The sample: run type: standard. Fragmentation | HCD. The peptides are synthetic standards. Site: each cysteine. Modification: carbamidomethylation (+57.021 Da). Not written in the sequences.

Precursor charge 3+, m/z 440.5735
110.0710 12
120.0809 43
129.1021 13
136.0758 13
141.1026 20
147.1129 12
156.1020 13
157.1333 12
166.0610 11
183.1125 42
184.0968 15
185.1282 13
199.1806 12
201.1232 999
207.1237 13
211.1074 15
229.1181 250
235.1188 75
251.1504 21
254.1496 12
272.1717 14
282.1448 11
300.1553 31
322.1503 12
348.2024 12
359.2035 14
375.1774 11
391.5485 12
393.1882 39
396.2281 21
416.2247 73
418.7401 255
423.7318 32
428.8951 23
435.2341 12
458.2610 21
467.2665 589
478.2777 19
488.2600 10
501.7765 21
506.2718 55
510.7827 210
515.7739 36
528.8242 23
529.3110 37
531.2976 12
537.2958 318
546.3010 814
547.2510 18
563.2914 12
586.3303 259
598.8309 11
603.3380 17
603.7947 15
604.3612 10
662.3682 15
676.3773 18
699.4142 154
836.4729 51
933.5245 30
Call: DLASPHLGLGSPR
Match confidence: 0.99
Monoisotopic mass: 1318.6993 Da
Intensity explained: 89%
Measured neutral mass: 1318.699 Da
Matched peaks: immonium H at 110.0710 | int LA-CO at 157.1333 | int LA at 185.1282 | a2 at 201.1232 | int PH-CO at 207.1237 | b2-H2O at 211.1074 | b2 at 229.1181 | int PH at 235.1188 | int HL at 251.1504 | y2 at 272.1717 | b3-H2O at 282.1448 | b3 at 300.1553 | int SPH at 322.1503 | int PHL at 348.2024 | y3 at 359.2035 | int ASPH at 393.1882 | y4 at 416.2247 | y8^2 at 418.7401 | int SPHL at 435.2341 | y9-H2O^2 at 458.2610 | y9^2 at 467.2665 | y10-H2O^2 at 501.7765 | y10^2 at 510.7827 | b11-H2O^2 at 515.7739 | y5 at 529.3110 | y11-H2O^2 at 537.2958 | y11^2 at 546.3010 | y6 at 586.3303 | y7 at 699.4142 | y8 at 836.4729 | y9 at 933.5245